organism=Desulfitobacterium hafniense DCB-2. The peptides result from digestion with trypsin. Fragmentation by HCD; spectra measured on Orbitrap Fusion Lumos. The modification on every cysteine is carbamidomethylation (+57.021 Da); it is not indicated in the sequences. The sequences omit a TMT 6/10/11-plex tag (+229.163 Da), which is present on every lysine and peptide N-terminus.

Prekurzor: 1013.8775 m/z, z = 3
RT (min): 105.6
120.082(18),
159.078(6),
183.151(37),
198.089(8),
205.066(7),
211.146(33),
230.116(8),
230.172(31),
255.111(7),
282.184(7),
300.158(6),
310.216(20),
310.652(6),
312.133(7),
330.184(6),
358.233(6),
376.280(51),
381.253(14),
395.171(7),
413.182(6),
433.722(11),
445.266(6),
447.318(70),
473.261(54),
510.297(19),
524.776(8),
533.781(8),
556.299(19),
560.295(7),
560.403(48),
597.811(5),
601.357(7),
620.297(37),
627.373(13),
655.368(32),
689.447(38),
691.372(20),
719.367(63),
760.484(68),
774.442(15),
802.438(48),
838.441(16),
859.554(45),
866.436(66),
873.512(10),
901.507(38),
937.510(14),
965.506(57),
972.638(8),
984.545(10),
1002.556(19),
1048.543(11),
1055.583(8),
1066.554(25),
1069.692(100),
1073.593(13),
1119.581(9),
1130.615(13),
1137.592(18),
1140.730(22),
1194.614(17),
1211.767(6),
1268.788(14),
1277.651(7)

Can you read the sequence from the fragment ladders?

For the precursor at m/z 1013.8775 in charge state 3+, the neutral mass is 3038.611 Da.

y series read C-terminus first; origin at water plus a proton (19.018):
y1 376.280: +357.262 = K(+229.16)
y2 447.318: +71.038 = A
y3 560.403: +113.085 = L/I
y4 689.447: +129.044 = E
y5 760.484: +71.037 = A
y6 859.554: +99.070 = V
y7 972.638: +113.084 = L/I
y8 1069.692: +97.054 = P
y9 1140.730: +71.038 = A
y10 1211.767: +71.037 = A
y11 1268.788: +57.021 = G
End of the y ladder to MH+: 1770.83 = a gap of unknown composition

b ions in order from the N-terminus, measured from a proton (1.007):
b(n) 358.233: +357.226 = possibly Q, or A + G, after taking off the terminal +229.16 (order not shown)
b(n) 473.261: +115.028 = D
b(n) 620.297: +147.036 = M(+15.99)
b(n) 719.367: +99.070 = V
b(n) 866.436: +147.069 = F
b(n) 965.506: +99.070 = V
b(n) 1066.554: +101.048 = T
b(n) 1137.592: +71.038 = A
b(n) 1194.614: +57.022 = G

Across the two ladders, b 1194.614 to the complement of y 1268.788: 577.22 = a gap of unknown composition

The steps fix <gap 357.226>DM(+15.99)VFVTAG<gap 577.22>GAAPLVAELAK, where a mass stands for residues that they leave open. L = Leu or Ile.

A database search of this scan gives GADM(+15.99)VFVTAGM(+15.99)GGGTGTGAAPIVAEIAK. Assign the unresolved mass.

The gap of 357.226 is (+229.16)-GA, calculated 357.222.
The gap of 577.22 is M(+15.99)GGGTGT, calculated 577.217.
The whole peptide comes to 3038.582 Da, against 3038.611 measured.

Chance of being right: 99%
Ion assignments:
  120.082 F immonium
  159.078 GT internal
  183.151 PI-CO internal
  205.066 GM(+15.99) internal
  211.146 PI internal
  230.116 TAG internal
  230.172 intact tag
  282.184 API internal
  300.158 VAE internal
  310.216 PIV internal
  358.233 b2
  376.280 y1
  381.253 APIV internal
  445.266 a3
  447.318 y2
  473.261 b3
  510.297 PIVAE internal
  556.299 b4-CH4SO
  560.403 y3
  620.297 b4
  655.368 b5-CH4SO
  689.447 y4
  691.372 a5
  719.367 b5
  760.484 y5
  802.438 b6-CH4SO
  838.441 a6
  859.554 y6
  866.436 b6
  901.507 b7-CH4SO
  937.510 a7
  965.506 b7
  972.638 y7
  1002.556 b8-CH4SO
  1048.543 b8-H2O
  1066.554 b8
  1069.692 y8
  1073.593 b9-CH4SO
  1119.581 b9-H2O
  1130.615 b10-CH4SO
  1137.592 b9
  1140.730 y9
  1194.614 b10
  1211.767 y10
  1268.788 y11
  1277.651 b11-CH4SO